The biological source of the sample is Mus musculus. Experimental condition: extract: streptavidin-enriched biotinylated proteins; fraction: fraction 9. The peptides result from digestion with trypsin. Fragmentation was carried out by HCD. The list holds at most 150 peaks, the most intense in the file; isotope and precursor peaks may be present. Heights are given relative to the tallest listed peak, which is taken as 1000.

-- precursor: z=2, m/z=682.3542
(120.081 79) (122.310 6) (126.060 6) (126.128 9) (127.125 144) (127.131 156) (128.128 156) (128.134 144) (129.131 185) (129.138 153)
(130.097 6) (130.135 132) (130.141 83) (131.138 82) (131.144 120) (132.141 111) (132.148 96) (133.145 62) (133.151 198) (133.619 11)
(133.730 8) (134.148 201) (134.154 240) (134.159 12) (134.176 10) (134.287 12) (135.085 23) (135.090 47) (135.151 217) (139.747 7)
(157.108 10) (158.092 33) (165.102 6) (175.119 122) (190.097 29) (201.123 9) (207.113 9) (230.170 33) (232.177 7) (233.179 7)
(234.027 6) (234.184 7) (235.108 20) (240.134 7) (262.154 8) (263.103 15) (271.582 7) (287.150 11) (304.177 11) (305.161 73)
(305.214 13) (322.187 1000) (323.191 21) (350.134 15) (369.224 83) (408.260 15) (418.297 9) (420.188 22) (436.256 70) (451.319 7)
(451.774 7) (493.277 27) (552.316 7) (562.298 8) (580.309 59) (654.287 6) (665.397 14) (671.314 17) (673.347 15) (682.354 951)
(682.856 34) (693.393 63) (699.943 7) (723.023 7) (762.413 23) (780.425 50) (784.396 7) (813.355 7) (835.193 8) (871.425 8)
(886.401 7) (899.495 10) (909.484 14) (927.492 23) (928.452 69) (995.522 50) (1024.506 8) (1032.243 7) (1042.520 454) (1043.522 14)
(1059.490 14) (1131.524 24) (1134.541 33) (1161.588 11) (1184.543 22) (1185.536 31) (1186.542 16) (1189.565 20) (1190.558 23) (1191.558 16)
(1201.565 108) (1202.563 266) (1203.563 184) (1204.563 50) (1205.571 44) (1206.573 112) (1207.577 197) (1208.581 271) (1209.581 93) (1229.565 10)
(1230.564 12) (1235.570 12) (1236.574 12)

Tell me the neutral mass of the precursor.
1362.694 Da, calculated as (m/z − 1.00728) × 2.

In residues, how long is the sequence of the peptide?
A total of 9 residues.

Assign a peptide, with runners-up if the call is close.
[TMTpro]-MGSISFDFR
Chance of being right: 99%
Other contenders: n/a

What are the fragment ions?
322.187: y2, 682.354: prec^2+, 1042.520: b7, 134.154: reporter, 135.151: reporter, 134.148: reporter, 133.151: reporter, 129.131: reporter, 128.128: reporter, 127.131: reporter, 129.138: reporter, 127.125: reporter, 128.134: reporter, 130.135: reporter, 175.119: y1, 131.144: reporter, 132.141: reporter, 132.148: reporter, 130.141: reporter, 131.138: reporter, 120.081: immonium F, 305.161: y2-NH3, 436.256: b1, 928.452: y8, 693.393: b4, 133.145: reporter, 580.309: b3, 780.425: b5, 682.856: prec^2+ M+1, 158.092: y1-NH3, 493.277: b2, 762.413: b5-H2O, 927.492: b6, 420.188: y3-NH3, 323.191: y2 M+1, 235.108: internal-SF, 671.314: y5, 263.103: internal-FD, 350.134: internal-SFD, 673.347: prec-H2O^2+, 408.260: a1, 909.484: b6-H2O, 665.397: a4, 1043.522: b7 M+1, 305.214: whole tag, 134.159: reporter, 304.177: y2-H2O, 899.495: a6, 157.108: y1-H2O, 126.128: reporter, 207.113: internal-SF-CO, 201.123: internal-SI, 562.298: b3-H2O, 871.425: y7, 1024.506: b7-H2O, 784.396: y6, 552.316: a3, 654.287: y5-NH3

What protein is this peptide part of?
Neurexin-3 (Nrxn3, Q6P9K9), residues 468 to 476; number of other genes with the same peptide: 1.

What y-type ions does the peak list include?
y1, y2, y5, y6, y7 and y8.

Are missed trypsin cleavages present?
It has none.